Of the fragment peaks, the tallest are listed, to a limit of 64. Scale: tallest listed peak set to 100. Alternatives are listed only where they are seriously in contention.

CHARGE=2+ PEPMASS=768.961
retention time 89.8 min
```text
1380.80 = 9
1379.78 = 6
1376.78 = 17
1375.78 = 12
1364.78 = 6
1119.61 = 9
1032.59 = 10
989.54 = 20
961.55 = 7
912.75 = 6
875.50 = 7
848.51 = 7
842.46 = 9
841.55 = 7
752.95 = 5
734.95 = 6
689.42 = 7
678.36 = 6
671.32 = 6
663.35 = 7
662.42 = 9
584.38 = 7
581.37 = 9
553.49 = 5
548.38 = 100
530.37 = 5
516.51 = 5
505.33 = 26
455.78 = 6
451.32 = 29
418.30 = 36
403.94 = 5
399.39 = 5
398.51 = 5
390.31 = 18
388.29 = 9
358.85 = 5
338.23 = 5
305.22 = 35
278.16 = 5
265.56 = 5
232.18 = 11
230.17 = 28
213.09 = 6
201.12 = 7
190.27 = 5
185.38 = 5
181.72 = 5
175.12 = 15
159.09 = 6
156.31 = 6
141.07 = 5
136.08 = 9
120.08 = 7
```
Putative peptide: [TMTpro]-LSPSWNPK[TMTpro]
Reliability: 99%
Modified residues: a TMTpro tag on the N-terminus and a TMTpro tag on K8
Elemental formula: C59[13C]14H115N13[15N]4O18
Theoretical neutral mass: 1535.8957 Da
Bonds covered: 6 of 7
Protein: Autophagy-related protein 2 homolog B (Atg2b, Q80XK6)
Position in protein: 254-261
Protein's organism: Mus musculus
Neutral mass: 1535.907 Da
Annotated peaks: 548.38: y2+; 418.30: b1+; 305.22: intact tag; 451.32: y1+; 505.33: b2+; 989.54: b6+; 390.31: a1+; 1032.59: y6+; 662.42: y3+; 1119.61: y7+; 848.51: y4+; 961.55: a6+; 875.50: b5+; 689.42: b4+; 584.38: b3-H2O+; 159.09: imm(W); 530.37: y2-H2O+

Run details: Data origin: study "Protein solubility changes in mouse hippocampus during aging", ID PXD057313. Sample source (organism): Mus musculus. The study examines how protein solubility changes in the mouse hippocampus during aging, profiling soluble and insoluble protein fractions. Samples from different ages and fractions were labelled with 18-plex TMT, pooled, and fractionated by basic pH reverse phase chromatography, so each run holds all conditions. Experimental condition: run type: fraction series; material: hippocampus; fraction: 20. The protease here was trypsin. Instrument: Orbitrap Exploris 480 (fragmentation by HCD).